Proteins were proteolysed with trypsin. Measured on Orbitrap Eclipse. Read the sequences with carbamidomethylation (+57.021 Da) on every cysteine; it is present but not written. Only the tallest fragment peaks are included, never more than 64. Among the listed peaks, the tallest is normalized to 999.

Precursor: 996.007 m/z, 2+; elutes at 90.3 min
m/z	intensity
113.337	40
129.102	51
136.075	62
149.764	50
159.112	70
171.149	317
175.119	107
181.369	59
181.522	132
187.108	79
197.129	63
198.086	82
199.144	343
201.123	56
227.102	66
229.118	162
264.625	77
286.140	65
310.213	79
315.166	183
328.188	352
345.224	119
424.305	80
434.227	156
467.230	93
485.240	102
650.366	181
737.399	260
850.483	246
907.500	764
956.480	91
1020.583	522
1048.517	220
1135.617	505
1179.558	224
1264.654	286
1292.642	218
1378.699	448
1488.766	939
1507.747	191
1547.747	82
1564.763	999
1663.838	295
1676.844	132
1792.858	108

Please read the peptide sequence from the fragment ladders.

A neutral mass of 1989.999 Da follows from the precursor at m/z 996.007 with charge 2+.

y ladder, starting at 19.018 for water plus a proton, read from the C-terminus:
y1 175.119: +156.101 = R
y3 345.224: +170.105 = a gap consistent with A + V, or G + L/I
y ion 650.366: +305.142 = an unassigned stretch
y ion 737.399: +87.033 = S
y ion 850.483: +113.084 = L/I
y ion 907.500: +57.017 = G
y ion 1020.583: +113.083 = L/I
y ion 1135.617: +115.034 = D
y ion 1264.654: +129.037 = E
y ion 1378.699: +114.045 = N
y ion 1507.747: +129.048 = E
y ion 1564.763: +57.016 = G
y ion 1663.838: +99.075 = V
Between the last y ion and the whole peptide (MH+): 327.17 = an unassigned stretch

The b ions, taken from the N-terminus, build up from a proton (1.007):
b2 199.144: +198.137 = maybe V + V
b3 328.188: +129.044 = E

These singly charged ions give only part of the sequence: <gap 198.137>EVGENEDLGLS<gap 305.142><gap 170.105>R. L is written for L/I.

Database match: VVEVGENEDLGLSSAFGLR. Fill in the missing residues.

VV accounts for the 198.137 gap (calc. 198.137).
SAF accounts for the 305.142 gap (calc. 305.138).
GL accounts for the 170.105 gap (calc. 170.106).
Total: 1990.001 Da calculated, 1989.999 Da from the precursor.

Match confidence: near certain
Explained peaks: 175.119 y1; 345.224 y3; 650.366 y6; 737.399 y7; 850.483 y8; 907.500 y9; 1020.583 y10; 1135.617 y11; 1264.654 y12; 1378.699 y13; 1507.747 y14; 1564.763 y15; 1663.838 y16; 1792.858 y17; 199.144 b2; 328.188 b3; 1547.747 y15-NH3; 171.149 a2; 201.123 int. LS; 229.118 int. VE; 286.140 int. EVG
Likely interfering peptide: SVQSTPVLMSVEEAVSAEK (2+), giving 187.108 b2; 315.166 b3; 434.227 y4; 1048.517 y10; 1179.558 y11; 1292.642 y12; 1488.766 y14; 1676.844 y16